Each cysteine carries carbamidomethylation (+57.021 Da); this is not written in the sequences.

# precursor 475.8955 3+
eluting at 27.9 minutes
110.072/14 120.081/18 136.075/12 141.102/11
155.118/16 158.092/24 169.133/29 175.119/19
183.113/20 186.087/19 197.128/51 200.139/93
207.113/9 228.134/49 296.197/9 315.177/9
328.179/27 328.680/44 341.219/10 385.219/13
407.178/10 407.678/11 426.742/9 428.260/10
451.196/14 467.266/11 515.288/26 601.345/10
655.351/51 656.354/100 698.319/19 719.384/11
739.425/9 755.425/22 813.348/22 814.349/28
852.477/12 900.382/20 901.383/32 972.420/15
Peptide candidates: {"NLINASDGEEHAR": "99%"}
PTMs: none
Chemical formula: C57H92N20O23
Precursor error: +0.2 ppm
Intensity explained: 30%
Cleavages seen: 6 of 12
Protein: Cytochrome P450 (RAM_03255, A0A9R0NR85)
Protein's organism: Amycolatopsis mediterranei
Annotated peaks: y1 +R = 175.12 | y6 = 698.32 | y7 +D = 813.35 | y7²⁺ = 407.18 | y8 +S = 900.38 | b2 +NL = 228.13 | b3 +I = 341.22 | y1-NH3 = 158.09 | a2 = 200.14 | H immonium = 110.07

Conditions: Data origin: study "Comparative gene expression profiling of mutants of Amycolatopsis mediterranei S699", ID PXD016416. The sample originates from Amycolatopsis mediterranei S699. Conditions of this sample: material: cells. Digestion: trypsin. Acquired on Q Exactive.